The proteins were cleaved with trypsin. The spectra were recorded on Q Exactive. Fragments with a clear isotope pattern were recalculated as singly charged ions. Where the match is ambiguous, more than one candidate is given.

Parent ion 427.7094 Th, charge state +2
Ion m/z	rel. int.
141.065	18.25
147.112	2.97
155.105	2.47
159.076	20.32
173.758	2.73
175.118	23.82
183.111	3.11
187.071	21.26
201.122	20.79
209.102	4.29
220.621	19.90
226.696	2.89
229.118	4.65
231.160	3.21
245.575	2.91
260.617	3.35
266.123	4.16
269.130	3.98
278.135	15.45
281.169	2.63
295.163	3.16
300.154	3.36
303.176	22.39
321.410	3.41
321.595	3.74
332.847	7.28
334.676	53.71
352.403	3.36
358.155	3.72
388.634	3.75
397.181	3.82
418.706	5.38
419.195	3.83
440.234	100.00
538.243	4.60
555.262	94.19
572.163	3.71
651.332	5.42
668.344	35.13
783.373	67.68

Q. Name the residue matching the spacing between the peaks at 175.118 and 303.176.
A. Measured gap 128.058 versus residue mass 128.059: a match to glutamine (Q).

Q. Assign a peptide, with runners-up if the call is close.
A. ADLDHQR, probability 0.99

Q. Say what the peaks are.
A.
440.23 → y3
555.26 → y4
783.37 → y6
334.68 → y5(2+)
668.34 → y5
175.12 → y1
303.18 → y2
187.07 → b2
201.12 → DL-CO internal
159.08 → a2
278.14 → y4(2+)
418.71 → precursor-H2O(2+)
229.12 → DL internal
266.12 → HQ internal
269.13 → y4-H2O(2+)
419.20 → precursor-NH3(2+)
300.15 → b3